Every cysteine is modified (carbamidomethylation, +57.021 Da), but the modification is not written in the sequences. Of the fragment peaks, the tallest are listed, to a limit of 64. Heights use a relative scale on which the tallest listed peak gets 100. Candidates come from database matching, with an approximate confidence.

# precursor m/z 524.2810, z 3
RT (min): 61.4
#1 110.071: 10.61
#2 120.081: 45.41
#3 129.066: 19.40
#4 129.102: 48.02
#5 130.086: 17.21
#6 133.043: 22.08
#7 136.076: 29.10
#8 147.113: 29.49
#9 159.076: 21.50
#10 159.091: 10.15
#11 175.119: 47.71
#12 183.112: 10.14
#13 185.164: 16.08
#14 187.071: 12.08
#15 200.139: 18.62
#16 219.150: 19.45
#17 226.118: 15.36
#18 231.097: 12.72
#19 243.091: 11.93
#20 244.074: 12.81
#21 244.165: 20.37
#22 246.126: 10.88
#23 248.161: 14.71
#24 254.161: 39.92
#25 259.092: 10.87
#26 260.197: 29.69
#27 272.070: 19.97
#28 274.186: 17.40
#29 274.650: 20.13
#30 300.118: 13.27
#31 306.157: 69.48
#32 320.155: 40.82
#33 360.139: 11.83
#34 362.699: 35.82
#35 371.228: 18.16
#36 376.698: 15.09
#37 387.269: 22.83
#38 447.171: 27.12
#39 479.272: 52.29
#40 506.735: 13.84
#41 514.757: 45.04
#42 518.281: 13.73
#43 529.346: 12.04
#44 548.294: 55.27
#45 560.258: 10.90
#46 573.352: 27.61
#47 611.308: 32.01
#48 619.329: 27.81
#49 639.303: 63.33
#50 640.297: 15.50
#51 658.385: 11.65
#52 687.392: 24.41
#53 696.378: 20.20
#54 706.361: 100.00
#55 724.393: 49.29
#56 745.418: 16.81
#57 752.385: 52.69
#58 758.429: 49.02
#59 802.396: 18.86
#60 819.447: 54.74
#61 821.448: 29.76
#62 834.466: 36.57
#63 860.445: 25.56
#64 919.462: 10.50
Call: PRPQCLLSTEELK
Match confidence: high, 99%
Modifications: only the fixed ones | Explained intensity: 43% | Bonds covered: 9 of 12 | Residues whose order the peaks leave open: P1-R2, P3-Q4
Interpreted peaks:
mz,ion
706.361,y6
639.303,b5
819.447,y7
752.385,b6
479.272,b4
724.393,a6
129.102,y1-H2O
320.155,b5++
254.161,b2
611.308,a5
260.197,y2
147.113,y1
619.329,y5
447.171,internal STEE
133.043,imm C(cam)
371.228,y3-H2O
130.086,y1-NH3
376.698,b6++
518.281,y4
360.139,internal TEE

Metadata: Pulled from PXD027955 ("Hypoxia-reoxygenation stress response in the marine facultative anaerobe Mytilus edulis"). The sample analysed here came from Mytilus edulis. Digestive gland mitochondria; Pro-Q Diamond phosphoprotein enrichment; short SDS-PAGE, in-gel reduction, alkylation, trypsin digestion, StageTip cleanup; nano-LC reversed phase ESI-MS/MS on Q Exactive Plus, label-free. Experimental condition: material: digestive gland mitochondria; extract: phosphoprotein enrichment; treatment: hypoxia-reoxygenation (10 min anoxia, 15 min reoxygenation). Protein digestion was performed with trypsin.